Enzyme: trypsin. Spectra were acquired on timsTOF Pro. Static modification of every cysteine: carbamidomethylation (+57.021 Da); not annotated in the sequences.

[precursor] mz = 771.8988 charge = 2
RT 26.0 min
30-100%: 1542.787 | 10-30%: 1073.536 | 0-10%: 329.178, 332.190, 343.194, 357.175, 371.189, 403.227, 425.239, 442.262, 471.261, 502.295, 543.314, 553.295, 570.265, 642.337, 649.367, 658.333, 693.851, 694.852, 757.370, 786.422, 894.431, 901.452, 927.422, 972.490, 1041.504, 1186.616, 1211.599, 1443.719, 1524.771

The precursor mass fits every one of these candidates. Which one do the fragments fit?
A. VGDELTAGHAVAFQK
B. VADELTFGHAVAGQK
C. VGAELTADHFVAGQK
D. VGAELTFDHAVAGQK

Option C: VGAELTADHFVAGQK. The b and y ion matches total 2 for A, 6 for B, 18 for C and 12 for D.

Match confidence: near certain
Fragment annotation: 1542.787: prec+, 1073.536: y10+, 1443.719: y14+, 1186.616: y11+, 972.490: y9+, 403.227: y4+, 658.333: y12++, 357.175: b4+, 901.452: y8+, 786.422: y7+, 642.337: b7+, 502.295: y5+, 332.190: y3+, 1041.504: b10+, 553.295: b6-H2O+, 371.189: internal-GAEL, 894.431: b9+, 649.367: y6+, 1211.599: b12+, 329.178: a4+, 693.851: y13++, 757.370: b8+